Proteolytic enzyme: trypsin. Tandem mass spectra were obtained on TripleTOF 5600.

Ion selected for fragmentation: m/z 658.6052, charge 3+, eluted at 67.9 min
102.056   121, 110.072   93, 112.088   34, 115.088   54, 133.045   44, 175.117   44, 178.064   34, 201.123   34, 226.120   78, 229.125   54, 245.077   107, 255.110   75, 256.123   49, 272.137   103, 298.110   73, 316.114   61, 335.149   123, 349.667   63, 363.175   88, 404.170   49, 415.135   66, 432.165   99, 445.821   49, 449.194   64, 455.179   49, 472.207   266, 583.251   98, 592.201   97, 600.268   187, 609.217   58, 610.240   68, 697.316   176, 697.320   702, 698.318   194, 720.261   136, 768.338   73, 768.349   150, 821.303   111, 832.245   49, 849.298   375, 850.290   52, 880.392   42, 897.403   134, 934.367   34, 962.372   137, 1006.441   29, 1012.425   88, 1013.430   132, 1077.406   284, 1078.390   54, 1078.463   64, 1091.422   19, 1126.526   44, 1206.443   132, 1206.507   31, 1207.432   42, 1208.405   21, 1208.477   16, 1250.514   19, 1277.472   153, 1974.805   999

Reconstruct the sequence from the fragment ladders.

At charge 3+, a precursor m/z of 658.6052 gives a neutral mass of 1972.794 Da.

Stepping through the y ions from the C-terminus, beginning from water plus a proton (19.018):
y1 175.117: +156.099 = R
y2 335.149: +160.032 = C(+57.02)
y3 472.207: +137.058 = H
y4 600.268: +128.061 = Q
y5 697.320: +97.052 = P
y6 768.349: +71.029 = A
y7 897.403: +129.054 = E
y8 1012.425: +115.022 = D
Beyond the last y ion, up to the whole peptide (MH+): 961.38 = an unresolved gap

Stepping through the b ions from the N-terminus, beginning from a proton (1.007):
b2 272.137: +271.130 = a gap that could be D + R
b3 432.165: +160.028 = C(+57.02)
b4 592.201: +160.036 = C(+57.02)
b5 720.261: +128.060 = Q
b6 849.298: +129.037 = E
b7 962.372: +113.074 = L/I
b8 1077.406: +115.034 = D
b9 1206.443: +129.037 = E
b10 1277.472: +71.029 = A

These steps get as far as (271.130 Da)C[+57.0215]C[+57.0215]QELDEAPQHC[+57.0215]R, leaving the gaps open. Each L may be isoleucine.

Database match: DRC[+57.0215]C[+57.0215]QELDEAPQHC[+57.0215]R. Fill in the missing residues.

271.130: DR, 271.128 by calculation
Peptide mass: 1972.794 Da (calculated).

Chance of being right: 99%
Identified fragments: 110.072 imm. H, 112.088 imm. R-NH3, 175.117 y1, 226.120 int PQ, 245.077 int DE, 255.110 b2-NH3, 272.137 b2, 316.114 int DEA, 335.149 y2, 363.175 int PQH, 404.170 a3, 415.135 b3-NH3, 432.165 b3, 455.179 y3-NH3, 472.207 y3, 583.251 y4-NH3, 592.201 b4, 600.268 y4, 697.320 y5, 698.318 y5 iso1, 720.261 b5, 768.349 y6, 821.303 a6, 849.298 b6, 897.403 y7, 962.372 b7, 1012.425 y8, 1077.406 b8, 1206.443 b9, 1277.472 b10